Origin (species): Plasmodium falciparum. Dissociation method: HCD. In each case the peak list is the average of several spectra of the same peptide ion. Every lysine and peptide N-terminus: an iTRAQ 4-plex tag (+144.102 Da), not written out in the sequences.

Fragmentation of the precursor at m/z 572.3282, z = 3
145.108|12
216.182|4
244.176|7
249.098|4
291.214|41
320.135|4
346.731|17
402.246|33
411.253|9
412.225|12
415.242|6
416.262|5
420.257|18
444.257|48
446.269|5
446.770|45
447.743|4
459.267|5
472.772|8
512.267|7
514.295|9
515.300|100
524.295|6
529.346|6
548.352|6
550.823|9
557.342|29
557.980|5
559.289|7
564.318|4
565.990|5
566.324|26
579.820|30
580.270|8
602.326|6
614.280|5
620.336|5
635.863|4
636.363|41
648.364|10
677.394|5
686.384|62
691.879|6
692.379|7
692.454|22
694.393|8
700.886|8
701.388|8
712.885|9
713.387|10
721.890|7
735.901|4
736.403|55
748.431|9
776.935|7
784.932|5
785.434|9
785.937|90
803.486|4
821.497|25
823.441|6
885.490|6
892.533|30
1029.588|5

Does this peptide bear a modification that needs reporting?
No, none to report.

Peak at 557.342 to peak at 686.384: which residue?
Measured gap 129.042 versus residue mass 129.043: a match to glutamate (E).

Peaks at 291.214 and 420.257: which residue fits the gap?
Here the gap is 129.043, a match for glutamate (E) with its residue mass of 129.043.

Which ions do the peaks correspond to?
intact tag 145.11
a1 216.18
b1 244.18
y1 291.21
y3++ 346.73
y2-H2O 402.25
y4++ 411.25
b6++ 412.23
a3 416.26
y2 420.26
b3 444.26
y5++ 446.77
b7++ 447.74
b8++ 512.27
y6++ 515.30
a4 529.35
b4 557.34
precursor-H2O+++ 566.32
y7++ 579.82
internal-AEKE 602.33
y8++ 636.36
b9++ 648.36
b5 686.38
y9-H2O++ 691.88
y9-H2O++ isotope 692.38
y3 692.45
y9++ 700.89
y9++ isotope 701.39
b10++ 712.89
b10++ isotope 713.39
y10++ 736.40
y4-H2O 803.49
y4 821.50
b6 823.44
y5 892.53
y6 1029.59

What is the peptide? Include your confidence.
VAEIEHAEKEK
Posterior probability: 99%

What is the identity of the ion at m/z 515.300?
m/z 515.300 = y6++; the last 6 residues (HAEKEK), charge 2+.

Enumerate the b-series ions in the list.
b1, b3, b4, b5, b6, b7, b8, b9 and b10.